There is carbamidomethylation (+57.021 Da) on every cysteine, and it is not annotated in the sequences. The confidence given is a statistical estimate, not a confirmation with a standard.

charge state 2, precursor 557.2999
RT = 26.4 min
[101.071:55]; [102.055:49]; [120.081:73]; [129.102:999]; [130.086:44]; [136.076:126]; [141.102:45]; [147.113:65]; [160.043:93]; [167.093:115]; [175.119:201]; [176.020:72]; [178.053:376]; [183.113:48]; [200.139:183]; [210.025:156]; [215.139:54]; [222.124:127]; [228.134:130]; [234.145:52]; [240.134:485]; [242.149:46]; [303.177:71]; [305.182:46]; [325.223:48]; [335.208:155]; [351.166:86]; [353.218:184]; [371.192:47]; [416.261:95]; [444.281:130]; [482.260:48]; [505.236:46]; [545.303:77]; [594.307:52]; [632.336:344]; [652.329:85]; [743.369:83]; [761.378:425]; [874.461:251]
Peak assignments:
101.071 imm(Q)
102.055 imm(E)
175.119 y1
222.124 b2-18
240.134 b2
242.149 int LQ
303.177 y2
325.223 a3
335.208 b3-18
353.218 b3
371.192 int ELQ
416.261 y3
482.260 b4
545.303 y4
632.336 y5
743.369 y6-18
761.378 y6
874.461 y7
Call: (pyro)-QKIESELQR - 0.99
Monoisotopic mass: 1112.5826 Da; Explained intensity: 48%; Cleavages seen: 7 of 8; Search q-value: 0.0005; Observed mass: 1112.585 Da; Order taken from the database: Q1-K2

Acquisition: The sample originates from Macrostomum lignano. Sample conditions: strain: DV1; material: adhesive footprints. Proteins were cut into peptides with trypsin. Fragmentation was carried out by HCD, with Q Exactive as the instrument.